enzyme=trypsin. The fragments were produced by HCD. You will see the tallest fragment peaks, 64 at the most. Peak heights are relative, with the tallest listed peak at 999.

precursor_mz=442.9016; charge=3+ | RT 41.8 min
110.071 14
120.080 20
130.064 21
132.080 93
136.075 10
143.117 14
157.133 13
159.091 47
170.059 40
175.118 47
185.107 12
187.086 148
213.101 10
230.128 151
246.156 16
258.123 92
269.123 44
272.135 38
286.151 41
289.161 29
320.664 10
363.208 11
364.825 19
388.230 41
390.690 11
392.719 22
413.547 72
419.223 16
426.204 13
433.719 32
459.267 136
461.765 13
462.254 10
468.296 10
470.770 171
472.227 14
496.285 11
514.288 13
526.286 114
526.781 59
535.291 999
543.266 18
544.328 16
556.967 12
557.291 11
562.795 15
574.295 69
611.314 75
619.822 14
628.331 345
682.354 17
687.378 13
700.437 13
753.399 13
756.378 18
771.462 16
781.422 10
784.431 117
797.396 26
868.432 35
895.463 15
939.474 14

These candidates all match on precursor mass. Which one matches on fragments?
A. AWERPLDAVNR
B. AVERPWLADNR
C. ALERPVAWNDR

Chosen: A (AWERPLDAVNR).

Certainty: 99%
Fragment matches: y9^2+ at 535.291, y10^2+ at 628.331, y8^2+ at 470.770, a2 at 230.128, y4 at 459.267, y7 at 784.431, y9-18^2+ at 526.286, b2 at 258.123, y5 at 574.295, y9-17^2+ at 526.781, immonium W at 159.091, y1 at 175.118, y3 at 388.230, ER internal at 286.151, b4^2+ at 272.135, b7 at 868.432, y2 at 289.161, y7^2+ at 392.719, b4 at 543.266, y10^3+ at 419.223, WER internal at 472.227, y10-17^2+ at 619.822, b8 at 939.474, y8-18^2+ at 461.765, b7-17^2+ at 426.204, y6 at 687.378, b6 at 753.399, ERPL internal at 496.285, b5^2+ at 320.664, y8-17^2+ at 462.254